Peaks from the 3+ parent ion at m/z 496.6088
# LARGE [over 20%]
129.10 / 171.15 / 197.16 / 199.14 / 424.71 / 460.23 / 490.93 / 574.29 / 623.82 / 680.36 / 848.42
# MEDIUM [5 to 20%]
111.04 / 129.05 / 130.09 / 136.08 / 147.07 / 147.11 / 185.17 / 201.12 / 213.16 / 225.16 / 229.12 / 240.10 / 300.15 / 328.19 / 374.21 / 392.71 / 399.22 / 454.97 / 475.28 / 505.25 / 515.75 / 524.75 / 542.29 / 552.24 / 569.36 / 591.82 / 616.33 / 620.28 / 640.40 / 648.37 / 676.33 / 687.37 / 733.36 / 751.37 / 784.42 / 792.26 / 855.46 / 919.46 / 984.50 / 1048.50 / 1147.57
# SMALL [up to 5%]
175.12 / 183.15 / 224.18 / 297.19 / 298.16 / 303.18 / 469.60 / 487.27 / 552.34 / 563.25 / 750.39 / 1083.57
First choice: KIVVEAPAKEM(ox)EK [0.99]
Modified residues: oxidation on M11
Formula: C65H114N16O21S
Calculated monoisotopic mass: 1486.8065 Da
Mass error: -1.3 ppm
Matched intensity: 82%
Bonds covered: 9 of 12
From protein: Origin recognition complex subunit 6 (ORC6, Q9Y5N6)
Residues: 202-214
Protein's organism: Homo sapiens
Ion assignments:
* 147.11 = y1
* 552.24 = y4
* 751.37 = y6
* 848.42 = y7
* 424.71 = y7^2
* 919.46 = y8
* 460.23 = y8^2
* 1048.50 = y9
* 524.75 = y9^2
* 1147.57 = y10
* 574.29 = y10^2
* 623.82 = y11^2
* 680.36 = y12^2
* 569.36 = b5
* 640.40 = b6
* 129.10 = y1-H2O
* 130.09 = y1-NH3
* 616.33 = y5-CH4SO
* 687.37 = y6-CH4SO
* 733.36 = y6-H2O
* 784.42 = y7-CH4SO
* 392.71 = y7-CH4SO^2
* 855.46 = y8-CH4SO
* 984.50 = y9-CH4SO
* 515.75 = y9-H2O^2
* 1083.57 = y10-CH4SO
* 542.29 = y10-CH4SO^2
* 591.82 = y11-CH4SO^2
* 648.37 = y12-CH4SO^2
* 224.18 = b2-H2O
* 225.16 = b2-NH3
* 552.34 = b5-NH3
* 475.28 = prec-CH4SO^3
* 490.93 = prec-NH3^3
* 171.15 = VV-CO internal
* 185.17 = IV-CO internal
* 199.14 = VV internal
* 201.12 = VE-CO internal
* 213.16 = IV internal
* 229.12 = VE internal
* 297.19 = PAK internal
* 300.15 = VEA internal
* 328.19 = VVE internal
* 399.22 = VVEA internal

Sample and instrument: Sample source (organism): Homo sapiens. Proteins were digested with trypsin. The experiment used HCD for fragmentation.